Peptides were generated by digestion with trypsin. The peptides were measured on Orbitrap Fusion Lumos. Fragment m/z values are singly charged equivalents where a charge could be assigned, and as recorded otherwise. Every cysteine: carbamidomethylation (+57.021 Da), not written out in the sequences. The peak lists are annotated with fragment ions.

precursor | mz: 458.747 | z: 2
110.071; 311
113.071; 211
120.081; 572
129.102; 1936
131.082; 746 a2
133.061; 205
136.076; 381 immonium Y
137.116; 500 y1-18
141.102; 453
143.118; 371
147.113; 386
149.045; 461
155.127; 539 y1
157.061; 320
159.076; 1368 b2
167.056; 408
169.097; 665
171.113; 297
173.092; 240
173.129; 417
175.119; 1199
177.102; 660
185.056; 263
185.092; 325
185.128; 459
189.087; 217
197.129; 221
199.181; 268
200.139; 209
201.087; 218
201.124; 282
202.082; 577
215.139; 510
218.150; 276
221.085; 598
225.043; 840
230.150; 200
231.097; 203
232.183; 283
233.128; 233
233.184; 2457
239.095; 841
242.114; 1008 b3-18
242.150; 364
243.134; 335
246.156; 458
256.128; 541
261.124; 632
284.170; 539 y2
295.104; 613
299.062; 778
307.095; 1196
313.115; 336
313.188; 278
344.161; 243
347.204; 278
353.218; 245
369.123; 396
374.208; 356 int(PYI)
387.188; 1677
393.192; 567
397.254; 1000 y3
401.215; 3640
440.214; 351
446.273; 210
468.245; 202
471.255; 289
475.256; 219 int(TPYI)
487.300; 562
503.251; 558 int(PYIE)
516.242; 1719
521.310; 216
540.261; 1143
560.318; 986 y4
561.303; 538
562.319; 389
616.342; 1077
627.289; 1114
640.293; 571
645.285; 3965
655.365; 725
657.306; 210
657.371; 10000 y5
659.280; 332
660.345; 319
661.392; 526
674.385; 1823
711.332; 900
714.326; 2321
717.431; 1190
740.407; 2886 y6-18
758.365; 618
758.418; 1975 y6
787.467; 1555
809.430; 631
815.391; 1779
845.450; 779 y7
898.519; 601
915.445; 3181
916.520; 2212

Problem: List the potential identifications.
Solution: ASTPYIEK[+8.0142], 99%

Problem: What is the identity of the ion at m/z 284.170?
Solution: m/z 284.170 is labelled y2, which refers to the last 2 residues (EK), charge 1+.

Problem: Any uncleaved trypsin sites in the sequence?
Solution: Zero missed sites.